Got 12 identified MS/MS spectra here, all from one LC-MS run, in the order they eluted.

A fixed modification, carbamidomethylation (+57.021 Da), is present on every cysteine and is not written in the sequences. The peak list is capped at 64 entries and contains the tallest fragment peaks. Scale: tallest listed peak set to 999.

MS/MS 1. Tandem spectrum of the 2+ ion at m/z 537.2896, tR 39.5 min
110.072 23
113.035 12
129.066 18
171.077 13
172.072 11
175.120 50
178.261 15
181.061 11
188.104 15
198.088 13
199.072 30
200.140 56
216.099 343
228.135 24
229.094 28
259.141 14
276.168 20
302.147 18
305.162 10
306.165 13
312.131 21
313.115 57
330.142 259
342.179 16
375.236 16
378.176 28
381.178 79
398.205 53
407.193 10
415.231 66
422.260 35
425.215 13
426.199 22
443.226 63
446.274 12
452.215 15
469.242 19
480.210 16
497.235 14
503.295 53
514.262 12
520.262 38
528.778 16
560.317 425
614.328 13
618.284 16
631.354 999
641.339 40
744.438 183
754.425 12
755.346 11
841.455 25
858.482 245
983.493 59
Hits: {"TNNIAGGAVTR": "near certain"}
Matched intensity: 85%
Backbone bonds with an ion: 9 of 10
Peak assignments: y1 (175.120), y2 (276.168), y3 (375.236), y4 (446.274), y5 (503.295), y6 (560.317), y7 (631.354), y8 (744.438), y9 (858.482), b2 (216.099), b3 (330.142), b4 (443.226), b5 (514.262), y2-NH3 (259.141), y7-NH3 (614.328), y9-NH3 (841.455), b2-H2O (198.088), b2-NH3 (199.072), b3-H2O (312.131), b3-NH3 (313.115), b4-H2O (425.215), b4-NH3 (426.199), b5-NH3 (497.235), a2 (188.104), a3 (302.147), a4 (415.231), precursor-NH3++ (528.778), internal AG (129.066), internal NI-CO (200.140), internal NI (228.135), internal NN (229.094), internal NNI (342.179)

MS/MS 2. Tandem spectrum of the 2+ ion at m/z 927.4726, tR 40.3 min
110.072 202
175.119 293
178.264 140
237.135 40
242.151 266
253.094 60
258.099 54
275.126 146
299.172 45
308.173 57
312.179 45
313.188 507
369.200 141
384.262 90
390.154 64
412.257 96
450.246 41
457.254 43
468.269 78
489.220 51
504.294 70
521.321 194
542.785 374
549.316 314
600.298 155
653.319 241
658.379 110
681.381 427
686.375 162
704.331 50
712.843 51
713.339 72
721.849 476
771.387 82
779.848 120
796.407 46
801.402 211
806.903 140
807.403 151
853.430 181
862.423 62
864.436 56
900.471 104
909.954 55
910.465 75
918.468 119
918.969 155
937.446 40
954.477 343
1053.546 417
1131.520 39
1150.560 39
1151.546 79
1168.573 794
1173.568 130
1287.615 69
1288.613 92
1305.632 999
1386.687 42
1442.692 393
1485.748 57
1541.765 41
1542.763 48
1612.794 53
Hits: {"LQAVHHDVTGDNVVGHR": "near certain"}
Matched intensity: 88%
Backbone bonds with an ion: 15 of 16
Peak assignments: y1 (175.119), y2 (312.179), y3 (369.200), y4 (468.269), y6 (681.381), y7 (796.407), y8 (853.430), y9 (954.477), y10 (1053.546), y11 (1168.573), y12 (1305.632), y12++ (653.319), y13 (1442.692), y13++ (721.849), y14 (1541.765), y14++ (771.387), y15 (1612.794), y15++ (806.903), b2 (242.151), b3 (313.188), b4 (412.257), b5 (549.316), b6 (686.375), b7 (801.402), b8 (900.471), b11 (1173.568), b12 (1287.615), b13 (1386.687), b14 (1485.748), b15 (1542.763), y9-NH3 (937.446), y11-H2O (1150.560), y11-NH3 (1151.546), y12-NH3 (1288.613), y13-H2O++ (712.843), y13-NH3++ (713.339), y16-NH3++ (862.423), a4 (384.262), a5 (521.321), a6 (658.379), precursor-H2O++ (918.468), precursor-NH3++ (918.969), internal VH (237.135), internal HD (253.094), internal HH (275.126), internal QAV (299.172), internal AVH (308.173), internal HHD (390.154), internal VHHD (489.220), Imm-H (110.072), y15++ M+1 (807.403)

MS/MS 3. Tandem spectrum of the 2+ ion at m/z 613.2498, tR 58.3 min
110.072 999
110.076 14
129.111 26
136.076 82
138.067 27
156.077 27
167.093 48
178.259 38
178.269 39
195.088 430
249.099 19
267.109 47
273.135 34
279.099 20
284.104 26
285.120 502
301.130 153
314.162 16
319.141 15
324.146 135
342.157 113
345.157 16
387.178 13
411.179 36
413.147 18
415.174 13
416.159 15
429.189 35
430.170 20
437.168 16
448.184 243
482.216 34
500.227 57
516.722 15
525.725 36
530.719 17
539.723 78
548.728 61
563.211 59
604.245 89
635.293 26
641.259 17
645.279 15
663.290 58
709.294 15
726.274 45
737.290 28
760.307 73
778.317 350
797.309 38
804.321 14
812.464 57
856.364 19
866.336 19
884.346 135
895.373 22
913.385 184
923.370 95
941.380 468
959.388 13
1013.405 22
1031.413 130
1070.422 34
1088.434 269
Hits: {"HGFSAYDYHE": "near certain"}
Matched intensity: 90%
Backbone bonds with an ion: 9 of 9
Peak assignments: y2 (285.120), y3 (448.184), y4 (563.211), y5 (726.274), y6 (797.309), y7 (884.346), y8 (1031.413), y9 (1088.434), b2 (195.088), b3 (342.157), b4 (429.189), b5 (500.227), b6 (663.290), b7 (778.317), b8 (941.380), b9++ (539.723), y2-H2O (267.109), y3-H2O (430.170), y7-H2O (866.336), y8-H2O (1013.405), y9-H2O (1070.422), b3-H2O (324.146), b4-H2O (411.179), b5-H2O (482.216), b6-H2O (645.279), b7-H2O (760.307), b8-H2O (923.370), b9-H2O++ (530.719), a2 (167.093), a3 (314.162), a6 (635.293), a8 (913.385), precursor-H2O++ (604.245), internal YH-CO (273.135), internal YD (279.099), internal YH (301.130), internal DYH (416.159), internal SAYD (437.168), Imm-H (110.072), Imm-Y (136.076)

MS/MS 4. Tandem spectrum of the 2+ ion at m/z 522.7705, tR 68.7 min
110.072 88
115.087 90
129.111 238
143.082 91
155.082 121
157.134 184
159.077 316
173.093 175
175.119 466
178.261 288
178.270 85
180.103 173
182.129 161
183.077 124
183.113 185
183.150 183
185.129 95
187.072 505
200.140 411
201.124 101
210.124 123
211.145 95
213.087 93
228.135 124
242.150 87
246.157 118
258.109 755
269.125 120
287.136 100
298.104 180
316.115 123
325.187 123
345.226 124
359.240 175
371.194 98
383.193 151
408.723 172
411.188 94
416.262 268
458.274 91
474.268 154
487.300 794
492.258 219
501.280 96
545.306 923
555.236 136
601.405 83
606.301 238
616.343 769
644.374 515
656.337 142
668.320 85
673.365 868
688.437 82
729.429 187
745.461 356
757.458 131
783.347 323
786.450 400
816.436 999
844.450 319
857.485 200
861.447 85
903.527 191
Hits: {"EADLEAAVAR": "near certain"}
Matched intensity: 25%
Backbone bonds with an ion: 8 of 9
Peak assignments: y1 (175.119), y2 (246.157), y3 (345.226), y4 (416.262), y5 (487.300), y6 (616.343), y7 (729.429), y8 (844.450), b3 (316.115), b2-H2O (183.077), b3-H2O (298.104), b4-H2O (411.188), a2 (173.093), internal AAV (242.150), internal EAAV (371.194)
Probably co-isolated: AASAGSILVTR [z=2] - b2 (143.082), y5 (601.405), y6 (688.437), y7 (745.461), y9 (903.527)

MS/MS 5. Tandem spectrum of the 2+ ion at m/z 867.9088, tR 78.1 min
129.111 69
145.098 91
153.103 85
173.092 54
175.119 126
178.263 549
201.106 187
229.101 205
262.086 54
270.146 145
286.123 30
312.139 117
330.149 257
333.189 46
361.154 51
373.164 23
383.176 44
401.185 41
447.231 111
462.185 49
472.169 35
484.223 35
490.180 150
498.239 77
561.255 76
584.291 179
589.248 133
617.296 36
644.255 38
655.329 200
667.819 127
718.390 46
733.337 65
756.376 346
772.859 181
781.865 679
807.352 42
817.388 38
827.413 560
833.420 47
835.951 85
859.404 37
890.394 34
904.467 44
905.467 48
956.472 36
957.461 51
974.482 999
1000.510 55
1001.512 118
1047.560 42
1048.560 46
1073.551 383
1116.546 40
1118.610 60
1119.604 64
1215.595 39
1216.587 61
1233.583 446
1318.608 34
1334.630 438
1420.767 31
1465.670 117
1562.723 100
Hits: {"TAPMTCVFATAHNSAR": "near certain"}
Matched intensity: 78%
Backbone bonds with an ion: 14 of 15
Peak assignments: y1 (175.119), y3 (333.189), y4 (447.231), y5 (584.291), y6 (655.329), y7 (756.376), y8 (827.413), y9 (974.482), y10 (1073.551), y11 (1233.583), y11++ (617.296), y12 (1334.630), y12++ (667.819), y13 (1465.670), y13++ (733.337), y14 (1562.723), y14++ (781.865), y15++ (817.388), b2 (173.092), b3 (270.146), b4 (401.185), y9-H2O (956.472), y9-NH3 (957.461), y14-H2O++ (772.859), b4-H2O (383.176), b5-H2O (484.223), b6-H2O (644.255), b8-H2O (890.394), a2 (145.098), internal PM-CO (201.106), internal PM (229.101), internal TC (262.086), internal PMT-H2O (312.139), internal PMT (330.149), internal TCV (361.154), internal PMTC (490.180), internal PMTCV (589.248)

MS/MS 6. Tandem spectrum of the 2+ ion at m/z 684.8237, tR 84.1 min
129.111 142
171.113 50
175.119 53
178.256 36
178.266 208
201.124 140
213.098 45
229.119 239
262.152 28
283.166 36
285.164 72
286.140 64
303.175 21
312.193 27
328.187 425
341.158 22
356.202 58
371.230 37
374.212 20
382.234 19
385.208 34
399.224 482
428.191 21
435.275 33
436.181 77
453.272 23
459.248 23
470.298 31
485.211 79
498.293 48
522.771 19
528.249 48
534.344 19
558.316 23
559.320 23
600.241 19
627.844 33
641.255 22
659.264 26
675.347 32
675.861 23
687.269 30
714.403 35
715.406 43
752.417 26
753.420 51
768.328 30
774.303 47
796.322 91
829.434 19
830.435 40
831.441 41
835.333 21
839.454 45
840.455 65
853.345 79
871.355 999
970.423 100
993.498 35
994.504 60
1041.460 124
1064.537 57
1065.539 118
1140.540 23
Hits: {"DLVAVPSSDGSGAHG": "near certain"}
Matched intensity: 62%
Backbone bonds with an ion: 11 of 14
Peak assignments: y2 (213.098), y4 (341.158), y5 (428.191), y6 (485.211), y7 (600.241), y8 (687.269), y9 (774.303), y10 (871.355), y10++ (436.181), y11 (970.423), y12 (1041.460), y13 (1140.540), b2 (229.119), b3 (328.187), b4 (399.224), b5 (498.293), y10-H2O (853.345), a2 (201.124), a4 (371.230), a5 (470.298), internal VA (171.113)

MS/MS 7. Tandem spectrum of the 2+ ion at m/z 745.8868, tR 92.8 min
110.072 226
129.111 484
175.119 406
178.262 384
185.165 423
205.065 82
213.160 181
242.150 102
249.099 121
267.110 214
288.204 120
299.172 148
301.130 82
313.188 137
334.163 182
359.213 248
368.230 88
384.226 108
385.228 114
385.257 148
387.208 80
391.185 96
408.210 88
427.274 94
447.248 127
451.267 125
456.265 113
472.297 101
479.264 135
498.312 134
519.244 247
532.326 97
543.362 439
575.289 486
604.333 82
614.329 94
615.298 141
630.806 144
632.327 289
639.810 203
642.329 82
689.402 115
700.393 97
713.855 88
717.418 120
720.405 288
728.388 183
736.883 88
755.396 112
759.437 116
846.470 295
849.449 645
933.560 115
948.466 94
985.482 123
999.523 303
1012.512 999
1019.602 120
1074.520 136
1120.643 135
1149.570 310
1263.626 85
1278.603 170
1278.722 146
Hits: {"LVEHYESTFPLR": "near certain"}
Matched intensity: 48%
Backbone bonds with an ion: 9 of 11
Peak assignments: y1 (175.119), y2 (288.204), y3 (385.257), y4 (532.326), y6 (720.405), y7 (849.449), y8 (1012.512), y9 (1149.570), y9++ (575.289), y10 (1278.603), y10++ (639.810), b2 (213.160), b4 (479.264), b5 (642.329), y3-NH3 (368.230), y10-H2O++ (630.806), a2 (185.165), a4 (451.267), a5 (614.329), precursor-H2O++ (736.883), internal EH-H2O (249.099), internal EH (267.110), internal HY (301.130), Imm-H (110.072)

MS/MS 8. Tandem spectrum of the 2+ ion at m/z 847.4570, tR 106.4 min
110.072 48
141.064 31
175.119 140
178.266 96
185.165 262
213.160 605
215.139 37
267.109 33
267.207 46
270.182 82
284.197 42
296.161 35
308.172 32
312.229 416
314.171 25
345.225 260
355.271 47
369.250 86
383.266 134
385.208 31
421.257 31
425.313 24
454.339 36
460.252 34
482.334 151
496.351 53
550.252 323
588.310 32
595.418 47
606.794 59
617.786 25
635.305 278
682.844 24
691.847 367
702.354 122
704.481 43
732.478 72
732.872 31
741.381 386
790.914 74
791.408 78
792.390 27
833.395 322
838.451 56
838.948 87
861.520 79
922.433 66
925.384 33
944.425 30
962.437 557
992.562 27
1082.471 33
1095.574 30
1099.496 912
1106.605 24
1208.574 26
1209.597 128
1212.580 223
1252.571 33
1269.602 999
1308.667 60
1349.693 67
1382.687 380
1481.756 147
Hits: {"LVVIGLHEMNQDAVR": "near certain"}
Matched intensity: 90%
Backbone bonds with an ion: 13 of 14
Peak assignments: y1 (175.119), y3 (345.225), y4 (460.252), y5 (588.310), y6 (702.354), y7 (833.395), y8 (962.437), y9 (1099.496), y9++ (550.252), y10 (1212.580), y10++ (606.794), y11 (1269.602), y11++ (635.305), y12 (1382.687), y12++ (691.847), y13 (1481.756), y13++ (741.381), y14++ (790.914), b2 (213.160), b3 (312.229), b4 (425.313), b5 (482.334), b6 (595.418), b7 (732.478), b8 (861.520), b9 (992.562), b10 (1106.605), b12 (1349.693), y8-H2O (944.425), y9-NH3 (1082.471), y11-NH3 (1252.571), y12-H2O++ (682.844), y13-NH3++ (732.872), a2 (185.165), a5 (454.339), a7 (704.481), precursor-H2O++ (838.451), precursor-NH3++ (838.948), internal HE (267.109), internal VIG (270.182), internal IGL (284.197), internal GLH (308.172), internal VVIG (369.250), internal VIGL (383.266), internal IGLH (421.257), Imm-H (110.072)

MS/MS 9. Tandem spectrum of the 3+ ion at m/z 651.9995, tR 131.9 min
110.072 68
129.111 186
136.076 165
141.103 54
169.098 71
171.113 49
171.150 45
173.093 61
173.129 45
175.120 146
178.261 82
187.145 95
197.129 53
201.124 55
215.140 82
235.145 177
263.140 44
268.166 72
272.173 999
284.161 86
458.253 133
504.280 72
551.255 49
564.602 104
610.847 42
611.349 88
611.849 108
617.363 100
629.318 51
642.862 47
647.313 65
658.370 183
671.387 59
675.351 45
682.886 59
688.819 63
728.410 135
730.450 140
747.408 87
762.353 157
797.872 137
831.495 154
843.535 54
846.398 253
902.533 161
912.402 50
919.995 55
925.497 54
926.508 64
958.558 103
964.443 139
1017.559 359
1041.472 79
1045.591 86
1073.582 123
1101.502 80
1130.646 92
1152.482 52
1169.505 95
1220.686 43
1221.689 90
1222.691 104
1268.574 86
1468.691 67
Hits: {"LTSLVQEWAAAHPYDPR": "very likely"}
Matched intensity: 25%
Backbone bonds with an ion: 4 of 16
Peak assignments: y1 (175.120), y2 (272.173), y5 (647.313), b2 (215.140), b2-H2O (197.129), b3-H2O (284.161), a2 (187.145), Imm-H (110.072), Imm-Y (136.076)

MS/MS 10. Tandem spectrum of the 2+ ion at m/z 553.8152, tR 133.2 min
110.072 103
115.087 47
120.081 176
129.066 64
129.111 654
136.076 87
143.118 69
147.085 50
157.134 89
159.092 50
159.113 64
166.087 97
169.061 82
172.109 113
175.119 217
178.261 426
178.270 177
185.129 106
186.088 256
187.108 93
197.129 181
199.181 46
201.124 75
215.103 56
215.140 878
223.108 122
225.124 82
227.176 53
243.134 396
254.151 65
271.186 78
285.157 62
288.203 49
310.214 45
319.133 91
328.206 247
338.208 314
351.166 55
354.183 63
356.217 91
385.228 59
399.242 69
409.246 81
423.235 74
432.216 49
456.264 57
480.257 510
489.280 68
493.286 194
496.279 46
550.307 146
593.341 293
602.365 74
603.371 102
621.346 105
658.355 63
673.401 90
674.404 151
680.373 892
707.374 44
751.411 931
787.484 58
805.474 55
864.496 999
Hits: {"EILASLGFTR": "near certain"}
Matched intensity: 56%
Backbone bonds with an ion: 7 of 9
Peak assignments: y1 (175.119), y3 (423.235), y4 (480.257), y5 (593.341), y6 (680.373), y7 (751.411), y8 (864.496), b2 (243.134), b3 (356.217), b2-H2O (225.124), b3-H2O (338.208), b4-H2O (409.246), b5-H2O (496.279), a2 (215.140), internal LA-CO (157.134), internal LA (185.129), internal IL-CO (199.181), internal SL (201.124), internal IL (227.176), Imm-F (120.081)

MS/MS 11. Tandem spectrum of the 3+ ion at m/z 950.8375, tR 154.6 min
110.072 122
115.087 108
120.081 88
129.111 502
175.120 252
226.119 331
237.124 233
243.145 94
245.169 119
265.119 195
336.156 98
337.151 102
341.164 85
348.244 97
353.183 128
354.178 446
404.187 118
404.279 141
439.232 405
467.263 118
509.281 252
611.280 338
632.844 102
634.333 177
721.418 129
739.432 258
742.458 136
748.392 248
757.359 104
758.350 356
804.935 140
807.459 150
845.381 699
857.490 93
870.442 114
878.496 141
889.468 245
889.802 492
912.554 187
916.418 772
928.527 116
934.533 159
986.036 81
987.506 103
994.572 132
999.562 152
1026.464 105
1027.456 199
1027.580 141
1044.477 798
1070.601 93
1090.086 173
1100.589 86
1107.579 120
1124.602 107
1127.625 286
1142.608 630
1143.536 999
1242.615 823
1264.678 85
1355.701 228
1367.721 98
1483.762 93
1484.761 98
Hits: {"IAPGWLENHAILAAEHGAAADAAGLAIAR": "very likely"}
Matched intensity: 15%
Backbone bonds with an ion: 9 of 28
Peak assignments: y1 (175.120), y8 (742.458), y9 (857.490), y10 (928.527), y11 (999.562), y12 (1070.601), y13 (1127.625), y14 (1264.678), y14++ (632.844), y27+++ (889.468), Imm-H (110.072), y27+++ M+1 (889.802)

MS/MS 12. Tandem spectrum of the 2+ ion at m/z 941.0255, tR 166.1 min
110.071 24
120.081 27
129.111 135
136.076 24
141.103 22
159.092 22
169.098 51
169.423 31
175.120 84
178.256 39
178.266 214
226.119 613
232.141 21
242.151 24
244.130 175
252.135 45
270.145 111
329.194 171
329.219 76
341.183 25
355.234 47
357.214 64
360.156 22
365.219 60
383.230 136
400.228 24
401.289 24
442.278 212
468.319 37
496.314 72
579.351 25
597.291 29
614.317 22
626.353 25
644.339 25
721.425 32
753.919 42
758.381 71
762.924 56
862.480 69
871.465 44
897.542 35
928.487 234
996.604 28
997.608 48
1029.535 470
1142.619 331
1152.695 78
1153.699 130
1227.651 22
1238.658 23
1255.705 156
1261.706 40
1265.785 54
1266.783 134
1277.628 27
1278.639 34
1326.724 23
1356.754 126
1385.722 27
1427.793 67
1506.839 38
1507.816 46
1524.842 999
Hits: {"GSVIPATLITGLNSDLPGR": "very likely", "GSVIPATLITGINSDLPGR": "long shot"}
Mass alone cannot separate the I and L versions.
Matched intensity: 74%
Backbone bonds with an ion: 15 of 18
Peak assignments for the first candidate: y1 (175.120), y2 (232.141), y3 (329.194), y4 (442.278), y6 (644.339), y7 (758.381), y8 (871.465), y9 (928.487), y10 (1029.535), y11 (1142.619), y12 (1255.705), y13 (1356.754), y14 (1427.793), y15 (1524.842), y15++ (762.924), b3 (244.130), b4 (357.214), b7 (626.353), y15-H2O (1506.839), y15-NH3 (1507.816), y15-H2O++ (753.919), b3-H2O (226.119), b8-H2O (721.425), a4 (329.219), internal PA-CO (141.103), internal PA (169.098), internal PAT-H2O (252.135), internal PAT (270.145), internal IPAT (383.230), internal PATLI (496.314)

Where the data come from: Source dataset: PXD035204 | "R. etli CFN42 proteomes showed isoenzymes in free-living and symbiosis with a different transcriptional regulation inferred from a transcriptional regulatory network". Sample organism: Rhizobium etli CFN 42. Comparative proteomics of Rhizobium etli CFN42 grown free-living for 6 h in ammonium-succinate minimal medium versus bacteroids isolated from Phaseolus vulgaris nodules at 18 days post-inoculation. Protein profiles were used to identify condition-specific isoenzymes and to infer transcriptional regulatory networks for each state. Recorded for this sample: strain: CFN42; material: free-living cells; setting: free-living culture; time: 6 h growth; medium: minimal medium with ammonium chloride and succinate. Digestion protease: trypsin. The measurements used LTQ as the mass spectrometer and HCD for fragmentation.